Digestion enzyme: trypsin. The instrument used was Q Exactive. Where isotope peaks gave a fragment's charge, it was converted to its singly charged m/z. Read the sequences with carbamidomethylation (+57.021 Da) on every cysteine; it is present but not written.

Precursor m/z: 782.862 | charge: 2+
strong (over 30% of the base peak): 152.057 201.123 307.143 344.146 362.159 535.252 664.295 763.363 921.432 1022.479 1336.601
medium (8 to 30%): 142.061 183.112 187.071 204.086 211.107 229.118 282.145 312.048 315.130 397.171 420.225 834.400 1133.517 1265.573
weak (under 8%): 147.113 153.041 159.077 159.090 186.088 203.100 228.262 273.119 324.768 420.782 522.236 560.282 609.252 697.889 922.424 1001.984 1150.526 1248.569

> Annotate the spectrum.
147.113 y1+ +K | 307.143 y2+ +C | 420.225 y3+ +I | 535.252 y4+ +D | 664.295 y5+ +E | 763.363 y6+ +V | 834.400 y7+ +A | 921.432 y8+ +S | 1022.479 y9+ +T | 1265.573 y11+ +DQ | 1336.601 y12+ +A | 229.118 b2+ +EV | 1133.517 y10-NH3+ | 211.107 b2-H2O+ | 282.145 b3-H2O+ | 397.171 b4-H2O+ | 201.123 a2+ | 159.077 int(SA) | 187.071 int(AD) | 315.130 int(ADQ) | 344.146 int(VED)

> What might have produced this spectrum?
1. EVADQTSAVEDICK	0.99

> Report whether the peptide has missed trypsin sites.
No missed cleavages.

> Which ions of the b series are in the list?
b2.